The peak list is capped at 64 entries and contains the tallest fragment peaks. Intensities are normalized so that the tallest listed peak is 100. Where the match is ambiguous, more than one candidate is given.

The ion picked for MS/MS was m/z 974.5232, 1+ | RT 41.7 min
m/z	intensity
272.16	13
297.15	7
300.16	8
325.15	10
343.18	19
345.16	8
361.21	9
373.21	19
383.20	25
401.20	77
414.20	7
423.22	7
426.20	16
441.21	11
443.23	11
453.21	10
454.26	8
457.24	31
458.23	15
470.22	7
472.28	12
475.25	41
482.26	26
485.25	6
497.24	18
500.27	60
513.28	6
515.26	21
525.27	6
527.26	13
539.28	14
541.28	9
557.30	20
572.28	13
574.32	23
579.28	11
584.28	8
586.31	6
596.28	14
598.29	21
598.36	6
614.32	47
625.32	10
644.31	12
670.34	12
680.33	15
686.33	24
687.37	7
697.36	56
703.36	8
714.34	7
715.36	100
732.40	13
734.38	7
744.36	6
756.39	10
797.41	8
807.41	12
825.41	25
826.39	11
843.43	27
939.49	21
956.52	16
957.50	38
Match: SLAEVNTQL
Confidence: 99%
PTMs: none
Calculated mass: 973.5080 Da
Mass error: +8.1 ppm
Bonds covered: 6 of 8
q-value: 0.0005
Protein's organism: Homo sapiens
Precursor neutral mass: 973.516 Da
Marked peaks: {"b7+": 715.36, "b4+": 401.20, "b5+": 500.27, "b7-H2O+": 697.36, "b6+": 614.32, "y4+": 475.25, "y4-H2O+": 457.24, "b8+": 843.43, "b5-H2O+": 482.26, "b8-H2O+": 825.41, "b4-H2O+": 383.20, "y5+": 574.32, "a4+": 373.21, "y4-NH3+": 458.23, "b3+": 272.16, "a5+": 472.28, "internal VNTQ": 443.23, "b8-NH3+": 826.39, "y7-H2O+": 756.39, "y3+": 361.21, "y6+": 703.36, "internal AEV": 300.16, "internal AEVN": 414.20, "a7+": 687.37, "a6+": 586.31}

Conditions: Taxonomy: Homo sapiens. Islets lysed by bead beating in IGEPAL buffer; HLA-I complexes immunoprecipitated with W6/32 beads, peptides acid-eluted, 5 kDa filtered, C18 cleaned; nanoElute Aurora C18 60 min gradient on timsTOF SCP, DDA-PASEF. Sample conditions: material: pancreatic islets; clinical group: non-diabetic donor; treatment: none (untreated); extract: HLA class I-bound peptides (W6/32 immunoprecipitation). There was no protease digestion in this experiment. The peptides were measured on timsTOF SCP.